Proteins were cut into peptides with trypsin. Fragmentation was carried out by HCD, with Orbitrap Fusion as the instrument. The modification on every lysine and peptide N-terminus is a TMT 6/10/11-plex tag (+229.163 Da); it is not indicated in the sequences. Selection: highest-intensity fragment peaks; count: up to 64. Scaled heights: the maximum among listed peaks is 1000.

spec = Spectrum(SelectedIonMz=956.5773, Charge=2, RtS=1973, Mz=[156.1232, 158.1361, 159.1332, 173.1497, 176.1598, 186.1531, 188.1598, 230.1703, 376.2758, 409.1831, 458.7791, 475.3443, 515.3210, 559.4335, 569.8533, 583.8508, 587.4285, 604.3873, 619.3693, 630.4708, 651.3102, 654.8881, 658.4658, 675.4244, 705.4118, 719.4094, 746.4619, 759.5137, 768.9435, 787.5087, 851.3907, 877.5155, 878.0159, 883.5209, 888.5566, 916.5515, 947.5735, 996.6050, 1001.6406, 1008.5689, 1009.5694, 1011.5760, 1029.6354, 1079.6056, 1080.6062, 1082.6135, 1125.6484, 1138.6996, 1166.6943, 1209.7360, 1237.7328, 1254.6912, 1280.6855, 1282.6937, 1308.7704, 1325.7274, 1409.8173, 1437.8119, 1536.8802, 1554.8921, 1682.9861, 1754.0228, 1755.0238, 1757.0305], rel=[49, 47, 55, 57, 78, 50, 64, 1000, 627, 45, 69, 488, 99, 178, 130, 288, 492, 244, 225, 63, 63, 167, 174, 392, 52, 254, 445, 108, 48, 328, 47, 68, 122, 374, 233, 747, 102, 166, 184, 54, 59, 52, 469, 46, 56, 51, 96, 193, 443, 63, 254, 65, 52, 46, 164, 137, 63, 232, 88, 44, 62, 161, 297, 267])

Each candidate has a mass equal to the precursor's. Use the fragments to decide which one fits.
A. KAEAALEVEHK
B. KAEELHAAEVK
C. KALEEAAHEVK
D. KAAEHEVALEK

Best fit: B
The b and y ion matches total 9 for A, 26 for B, 16 for C and 7 for D.

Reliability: 0.99
Annotation: {"y1": 376.28, "y2": 475.34, "y3": 604.39, "y4": 675.42, "y5": 746.46, "y6": 883.52, "y7": 996.61, "y8": 1125.65, "y9": 1254.69, "y10": 1325.73, "b1": 587.43, "b2": 658.47, "b3": 787.51, "b4": 916.55, "b5": 1029.64, "b5++": 515.32, "b6": 1166.69, "b6++": 583.85, "b7": 1237.73, "b7++": 619.37, "b8": 1308.77, "b8++": 654.89, "b9": 1437.81, "b9++": 719.41, "b10": 1536.88, "b10++": 768.94, "a1": 559.43, "a2": 630.47, "a3": 759.51, "a4": 888.56, "a5": 1001.64, "a6": 1138.70, "a7": 1209.74, "a9": 1409.82, "parent-H2O++": 947.57, "int(HAAE)": 409.18, "tag ion": 230.17}